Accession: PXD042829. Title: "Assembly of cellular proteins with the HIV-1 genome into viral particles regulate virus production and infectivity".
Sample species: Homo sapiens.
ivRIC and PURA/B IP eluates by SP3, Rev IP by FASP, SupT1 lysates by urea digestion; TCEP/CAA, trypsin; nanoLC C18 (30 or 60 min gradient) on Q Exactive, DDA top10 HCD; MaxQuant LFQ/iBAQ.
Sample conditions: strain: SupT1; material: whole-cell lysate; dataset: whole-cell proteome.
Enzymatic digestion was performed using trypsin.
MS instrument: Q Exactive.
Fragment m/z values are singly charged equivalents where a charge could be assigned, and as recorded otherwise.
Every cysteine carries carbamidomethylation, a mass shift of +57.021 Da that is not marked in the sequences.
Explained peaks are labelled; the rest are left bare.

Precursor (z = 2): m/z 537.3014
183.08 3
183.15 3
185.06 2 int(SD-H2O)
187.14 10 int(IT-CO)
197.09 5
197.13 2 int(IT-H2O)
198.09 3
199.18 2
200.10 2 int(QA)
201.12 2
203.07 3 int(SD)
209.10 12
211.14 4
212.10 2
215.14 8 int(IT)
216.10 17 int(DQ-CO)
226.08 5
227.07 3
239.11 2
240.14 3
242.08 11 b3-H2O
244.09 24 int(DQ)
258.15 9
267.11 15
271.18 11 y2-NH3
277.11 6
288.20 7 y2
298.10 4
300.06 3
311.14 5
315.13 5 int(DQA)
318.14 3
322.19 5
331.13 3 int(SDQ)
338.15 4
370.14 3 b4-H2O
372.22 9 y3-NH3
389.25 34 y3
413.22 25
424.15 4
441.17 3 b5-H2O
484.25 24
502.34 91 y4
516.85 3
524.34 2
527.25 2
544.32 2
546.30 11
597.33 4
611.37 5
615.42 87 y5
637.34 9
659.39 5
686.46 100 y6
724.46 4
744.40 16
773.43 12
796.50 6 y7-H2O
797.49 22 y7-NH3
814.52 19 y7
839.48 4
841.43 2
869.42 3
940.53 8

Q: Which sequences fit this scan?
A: GSDQAIITLR (very strong, 99%)

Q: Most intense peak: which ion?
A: m/z 686.46 is identified as y6, representing the last 6 residues (AIITLR), charge 1+.